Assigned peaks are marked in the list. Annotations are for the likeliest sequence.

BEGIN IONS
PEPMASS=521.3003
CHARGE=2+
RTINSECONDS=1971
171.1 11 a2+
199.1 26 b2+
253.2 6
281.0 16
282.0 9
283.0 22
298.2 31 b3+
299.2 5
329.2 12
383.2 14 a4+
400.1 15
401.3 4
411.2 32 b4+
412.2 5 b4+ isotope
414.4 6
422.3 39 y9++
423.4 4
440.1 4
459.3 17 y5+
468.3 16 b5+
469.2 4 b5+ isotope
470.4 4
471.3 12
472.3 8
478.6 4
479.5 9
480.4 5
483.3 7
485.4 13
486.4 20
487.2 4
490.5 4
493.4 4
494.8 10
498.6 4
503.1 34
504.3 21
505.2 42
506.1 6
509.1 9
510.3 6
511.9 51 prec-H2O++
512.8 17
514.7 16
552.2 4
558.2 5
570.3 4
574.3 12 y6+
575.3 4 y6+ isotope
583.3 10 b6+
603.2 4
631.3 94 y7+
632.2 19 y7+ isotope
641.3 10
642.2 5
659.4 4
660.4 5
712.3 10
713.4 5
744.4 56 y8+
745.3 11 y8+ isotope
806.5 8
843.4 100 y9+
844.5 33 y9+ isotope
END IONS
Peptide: VVVIGDPGTGK (prob. 0.99)
Mass error: -0.5 ppm
Intensity explained: 58%
Cleavages seen: 5 of 10
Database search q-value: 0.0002

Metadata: Proteins were digested with trypsin. Precursors were fragmented using CID. Fragment m/z values are accurate only to about 0.5.